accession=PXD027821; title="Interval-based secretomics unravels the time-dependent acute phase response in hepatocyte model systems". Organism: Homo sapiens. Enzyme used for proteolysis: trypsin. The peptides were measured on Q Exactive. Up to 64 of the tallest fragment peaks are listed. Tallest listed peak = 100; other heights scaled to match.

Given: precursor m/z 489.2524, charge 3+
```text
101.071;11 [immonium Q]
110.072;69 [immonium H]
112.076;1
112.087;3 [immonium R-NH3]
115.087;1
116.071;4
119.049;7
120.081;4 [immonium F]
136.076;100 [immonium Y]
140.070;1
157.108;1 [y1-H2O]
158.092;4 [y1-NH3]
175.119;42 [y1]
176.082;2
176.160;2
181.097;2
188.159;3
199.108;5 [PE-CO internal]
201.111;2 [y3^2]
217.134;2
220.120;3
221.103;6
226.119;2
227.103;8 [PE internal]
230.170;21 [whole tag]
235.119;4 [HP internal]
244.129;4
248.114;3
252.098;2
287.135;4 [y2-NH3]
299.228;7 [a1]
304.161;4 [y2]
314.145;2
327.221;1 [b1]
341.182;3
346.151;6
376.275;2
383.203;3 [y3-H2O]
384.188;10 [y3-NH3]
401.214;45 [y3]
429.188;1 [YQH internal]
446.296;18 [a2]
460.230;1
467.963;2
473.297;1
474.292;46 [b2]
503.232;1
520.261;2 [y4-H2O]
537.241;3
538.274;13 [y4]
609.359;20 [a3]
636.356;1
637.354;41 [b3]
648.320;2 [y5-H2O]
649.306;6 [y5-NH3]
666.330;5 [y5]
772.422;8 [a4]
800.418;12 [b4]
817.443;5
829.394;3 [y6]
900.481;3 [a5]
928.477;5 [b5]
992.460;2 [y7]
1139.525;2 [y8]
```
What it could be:
#1 [TMT6plex]-PFYYQHPER (confidence 99%)
PTMs: a TMT 6/10/11-plex tag on the N-terminus | Formula: C67[13C]4H97N16[15N]O17 | Precursor mass error: +0.1 ppm | Protein match: Laminin subunit beta-1 (LAMB1, P07942) | Protein positions: 379-387 | Measured neutral mass: 1464.735 Da